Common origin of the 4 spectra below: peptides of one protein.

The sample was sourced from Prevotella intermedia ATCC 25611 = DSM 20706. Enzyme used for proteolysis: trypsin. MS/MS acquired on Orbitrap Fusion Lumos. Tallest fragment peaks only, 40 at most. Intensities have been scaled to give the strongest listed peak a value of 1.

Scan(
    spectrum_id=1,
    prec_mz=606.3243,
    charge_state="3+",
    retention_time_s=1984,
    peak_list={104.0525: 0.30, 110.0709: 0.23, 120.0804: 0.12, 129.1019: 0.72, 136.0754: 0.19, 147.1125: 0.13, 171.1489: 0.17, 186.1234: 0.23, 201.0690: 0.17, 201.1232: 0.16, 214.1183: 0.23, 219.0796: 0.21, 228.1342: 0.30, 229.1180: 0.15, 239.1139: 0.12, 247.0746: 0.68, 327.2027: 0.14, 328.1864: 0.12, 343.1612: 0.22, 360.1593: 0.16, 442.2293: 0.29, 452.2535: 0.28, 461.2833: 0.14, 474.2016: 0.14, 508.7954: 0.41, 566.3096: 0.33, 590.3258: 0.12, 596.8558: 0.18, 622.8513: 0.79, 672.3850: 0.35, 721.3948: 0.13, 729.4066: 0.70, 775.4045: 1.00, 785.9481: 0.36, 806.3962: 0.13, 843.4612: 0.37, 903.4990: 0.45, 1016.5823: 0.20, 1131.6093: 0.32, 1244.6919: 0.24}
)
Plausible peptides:
  MDINVLDIKGQETGRK | 0.99
Interpreted peaks: y1 (147.1125) | y4 (461.2833) | y5 (590.3258) | y7 (775.4045) | y8 (903.4990) | y8++ (452.2535) | y9 (1016.5823) | y9++ (508.7954) | y10 (1131.6093) | y10++ (566.3096) | y11 (1244.6919) | y11++ (622.8513) | y12++ (672.3850) | y13++ (729.4066) | y14++ (785.9481) | y15++ (843.4612) | b2 (247.0746) | b3 (360.1593) | b4 (474.2016) | y1-H2O (129.1019) | a2 (219.0796) | internal KG (186.1234) | internal DI-CO (201.1232) | internal NV (214.1183) | internal IN (228.1342) | internal DI (229.1180) | internal INV (327.2027) | internal VLD (328.1864) | internal DIN (343.1612) | internal DINV (442.2293) | imm. M (104.0525)

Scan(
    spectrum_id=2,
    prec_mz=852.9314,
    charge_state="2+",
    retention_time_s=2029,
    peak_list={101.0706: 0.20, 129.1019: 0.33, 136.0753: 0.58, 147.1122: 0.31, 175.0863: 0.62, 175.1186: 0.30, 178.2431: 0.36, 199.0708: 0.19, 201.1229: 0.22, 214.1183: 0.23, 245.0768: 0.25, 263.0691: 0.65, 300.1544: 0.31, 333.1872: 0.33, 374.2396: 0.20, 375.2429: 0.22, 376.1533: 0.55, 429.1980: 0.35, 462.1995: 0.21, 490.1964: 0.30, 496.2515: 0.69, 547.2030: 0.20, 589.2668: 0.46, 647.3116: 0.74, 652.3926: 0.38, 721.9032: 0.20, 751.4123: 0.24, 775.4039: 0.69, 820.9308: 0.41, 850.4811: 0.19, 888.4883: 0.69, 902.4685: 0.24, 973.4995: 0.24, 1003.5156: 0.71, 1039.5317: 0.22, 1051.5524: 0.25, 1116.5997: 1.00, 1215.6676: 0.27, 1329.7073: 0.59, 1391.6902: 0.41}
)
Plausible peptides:
  M[+15.9949]DINVLDIKGQETGR | 0.99
Interpreted peaks: y1 (175.1186) | y3 (333.1872) | y6 (647.3116) | y7 (775.4039) | y8 (888.4883) | y9 (1003.5156) | y10 (1116.5997) | y11 (1215.6676) | y12 (1329.7073) | y13++ (721.9032) | b2 (263.0691) | b3 (376.1533) | b4 (490.1964) | b5 (589.2668) | b2-CH4SO (199.0708) | a4 (462.1995) | p-CH4SO++ (820.9308) | internal NV (214.1183) | imm. Q (101.0706)

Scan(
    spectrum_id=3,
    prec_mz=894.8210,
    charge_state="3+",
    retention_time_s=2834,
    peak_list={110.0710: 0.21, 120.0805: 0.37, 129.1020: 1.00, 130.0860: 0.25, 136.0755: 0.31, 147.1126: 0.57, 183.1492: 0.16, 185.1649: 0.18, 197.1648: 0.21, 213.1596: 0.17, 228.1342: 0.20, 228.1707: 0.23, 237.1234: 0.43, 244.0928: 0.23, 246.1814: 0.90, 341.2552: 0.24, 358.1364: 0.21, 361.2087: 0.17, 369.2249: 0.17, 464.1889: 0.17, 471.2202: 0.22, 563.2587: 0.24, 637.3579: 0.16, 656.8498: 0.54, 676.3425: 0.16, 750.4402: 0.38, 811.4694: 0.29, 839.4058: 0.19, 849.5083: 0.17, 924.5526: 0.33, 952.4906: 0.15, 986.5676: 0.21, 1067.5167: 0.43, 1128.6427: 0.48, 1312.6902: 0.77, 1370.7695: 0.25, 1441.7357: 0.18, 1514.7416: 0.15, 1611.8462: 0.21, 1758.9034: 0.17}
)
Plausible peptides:
  KVILNENIFGIEPNDHVLYLDVK | 0.99
Interpreted peaks: y1 (147.1126) | y2 (246.1814) | y3 (361.2087) | y5 (637.3579) | y6 (750.4402) | y7 (849.5083) | y8 (986.5676) | y11 (1312.6902) | y11++ (656.8498) | y12 (1441.7357) | y14 (1611.8462) | y15 (1758.9034) | b2 (228.1707) | b3 (341.2552) | b7 (811.4694) | b8 (924.5526) | b10 (1128.6427) | b12 (1370.7695) | y1-H2O (129.1020) | y1-NH3 (130.0860) | internal VI-CO (185.1649) | internal VI (213.1596) | internal LN (228.1342) | internal NE (244.0928) | internal NEN (358.1364) | internal PNDH (464.1889) | internal LNEN (471.2202) | internal PNDHV (563.2587) | internal PNDHVL (676.3425) | imm. H (110.0710) | imm. F (120.0805) | imm. Y (136.0755)

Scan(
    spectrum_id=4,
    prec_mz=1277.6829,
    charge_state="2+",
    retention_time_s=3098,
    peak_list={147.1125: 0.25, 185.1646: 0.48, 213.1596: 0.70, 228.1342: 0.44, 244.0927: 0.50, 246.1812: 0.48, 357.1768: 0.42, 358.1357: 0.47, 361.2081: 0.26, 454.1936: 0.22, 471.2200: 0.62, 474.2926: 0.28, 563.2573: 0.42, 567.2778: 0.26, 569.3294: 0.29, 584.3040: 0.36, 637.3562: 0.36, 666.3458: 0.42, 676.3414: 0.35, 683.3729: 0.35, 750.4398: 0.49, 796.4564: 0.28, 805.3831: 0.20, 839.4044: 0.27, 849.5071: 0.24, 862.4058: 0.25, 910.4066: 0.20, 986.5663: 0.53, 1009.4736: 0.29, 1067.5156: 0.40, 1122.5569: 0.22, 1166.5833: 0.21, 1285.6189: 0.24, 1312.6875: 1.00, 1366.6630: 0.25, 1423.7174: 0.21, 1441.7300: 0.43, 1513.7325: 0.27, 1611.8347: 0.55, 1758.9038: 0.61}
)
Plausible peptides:
  VILNENIFGIEPNDHVLYLDVK | 0.99
Interpreted peaks: y1 (147.1125) | y2 (246.1812) | y3 (361.2081) | y4 (474.2926) | y5 (637.3562) | y6 (750.4398) | y7 (849.5071) | y8 (986.5663) | y11 (1312.6875) | y12 (1441.7300) | y14 (1611.8347) | y15 (1758.9038) | b2 (213.1596) | b5 (569.3294) | b6 (683.3729) | b7 (796.4564) | y12-H2O (1423.7174) | b6-NH3 (666.3458) | a2 (185.1646) | internal LN (228.1342) | internal NE (244.0927) | internal LNE (357.1768) | internal NEN (358.1357) | internal LNEN (471.2200) | internal PNDHV (563.2573) | internal PNDHVL (676.3414)

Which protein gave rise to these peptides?
Large ribosomal subunit protein uL4 (rplD, A0A0S3UJA6).

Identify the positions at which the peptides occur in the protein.
MDINVLDIKGQETGR (1-15), MDINVLDIKGQETGRK (1-16), KVILNENIFGIEPNDHVLYLDVK (16-38), VILNENIFGIEPNDHVLYLDVK (17-38).

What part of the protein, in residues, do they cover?
18% of the sequence (38 out of 209 residues).